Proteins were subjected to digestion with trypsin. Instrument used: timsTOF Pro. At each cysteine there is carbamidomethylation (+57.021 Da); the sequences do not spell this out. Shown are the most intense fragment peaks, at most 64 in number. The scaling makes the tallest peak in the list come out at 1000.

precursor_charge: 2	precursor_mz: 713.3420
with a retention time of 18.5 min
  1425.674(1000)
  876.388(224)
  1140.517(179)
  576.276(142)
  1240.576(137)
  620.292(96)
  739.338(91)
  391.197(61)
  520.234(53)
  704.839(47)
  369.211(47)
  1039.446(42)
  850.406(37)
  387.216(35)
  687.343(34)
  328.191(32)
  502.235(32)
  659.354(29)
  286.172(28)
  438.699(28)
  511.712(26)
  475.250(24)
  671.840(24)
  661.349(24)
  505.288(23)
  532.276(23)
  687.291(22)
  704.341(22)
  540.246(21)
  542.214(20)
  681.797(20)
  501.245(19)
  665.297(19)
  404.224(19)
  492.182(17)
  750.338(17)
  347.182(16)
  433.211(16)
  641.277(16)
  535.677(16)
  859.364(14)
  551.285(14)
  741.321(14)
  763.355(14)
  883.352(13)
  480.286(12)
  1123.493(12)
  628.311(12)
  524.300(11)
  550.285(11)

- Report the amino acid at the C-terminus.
  Arginine, i.e. R.

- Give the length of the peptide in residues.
  Its length is 12 residues.

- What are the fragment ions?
  b3 = 286.172, b4-H2O = 369.211, y3 = 391.197, y7^2+ = 438.699, y4-H2O = 501.245, y4-NH3 = 502.235, y8-NH3^2+ = 511.712, y8^2+ = 520.234, b5-H2O = 532.276, b5 = 550.285, y5 = 576.276, y10^2+ = 620.292, b6 = 687.343, precursor-H2O^2+ = 704.341, precursor-NH3^2+ = 704.839, y6 = 739.338, b7 = 850.406, y7-NH3 = 859.364, y7 = 876.388, y8 = 1039.446, y9-NH3 = 1123.493, y9 = 1140.517, precursor = 1425.674

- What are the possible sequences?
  {"SVVTYHYGQSER": 0.99}

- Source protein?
  Lysophospholipase, alpha-beta hydrolase superfamily (SAMN05444388_115113, A0A1M5V390), residues 73 to 84.